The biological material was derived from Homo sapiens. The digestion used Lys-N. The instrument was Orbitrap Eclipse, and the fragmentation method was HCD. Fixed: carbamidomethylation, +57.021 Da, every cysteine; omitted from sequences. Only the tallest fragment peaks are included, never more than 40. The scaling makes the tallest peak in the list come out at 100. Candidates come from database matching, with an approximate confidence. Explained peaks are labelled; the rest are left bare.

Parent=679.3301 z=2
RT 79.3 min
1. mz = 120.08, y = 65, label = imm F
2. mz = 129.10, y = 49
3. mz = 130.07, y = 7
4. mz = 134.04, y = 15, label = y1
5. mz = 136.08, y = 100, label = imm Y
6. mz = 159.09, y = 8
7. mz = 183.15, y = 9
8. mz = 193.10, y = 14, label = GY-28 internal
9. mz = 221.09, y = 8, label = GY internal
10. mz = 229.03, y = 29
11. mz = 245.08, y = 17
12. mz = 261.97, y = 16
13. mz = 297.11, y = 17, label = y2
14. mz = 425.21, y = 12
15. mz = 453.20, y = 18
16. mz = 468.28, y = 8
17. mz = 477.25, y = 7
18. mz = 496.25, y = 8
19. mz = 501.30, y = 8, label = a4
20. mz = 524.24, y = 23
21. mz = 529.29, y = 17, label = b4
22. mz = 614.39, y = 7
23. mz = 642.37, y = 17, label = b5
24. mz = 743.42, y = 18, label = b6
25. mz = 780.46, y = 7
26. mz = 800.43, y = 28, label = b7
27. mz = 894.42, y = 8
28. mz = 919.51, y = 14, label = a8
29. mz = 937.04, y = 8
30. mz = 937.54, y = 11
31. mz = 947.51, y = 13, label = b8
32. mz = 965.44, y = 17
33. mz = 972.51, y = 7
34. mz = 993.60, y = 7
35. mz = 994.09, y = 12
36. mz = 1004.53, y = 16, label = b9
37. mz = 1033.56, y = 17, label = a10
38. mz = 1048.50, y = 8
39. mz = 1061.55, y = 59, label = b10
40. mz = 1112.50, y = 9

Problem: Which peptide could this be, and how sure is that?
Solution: RCLVLTGFGGYD
Reliability: almost certain

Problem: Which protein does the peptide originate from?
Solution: Synaptic vesicle membrane protein VAT-1 homolog (VAT1, Q99536), residues 49 to 60.

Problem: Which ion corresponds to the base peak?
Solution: mz=136.08; ion=imm Y; description=the immonium ion of tyrosine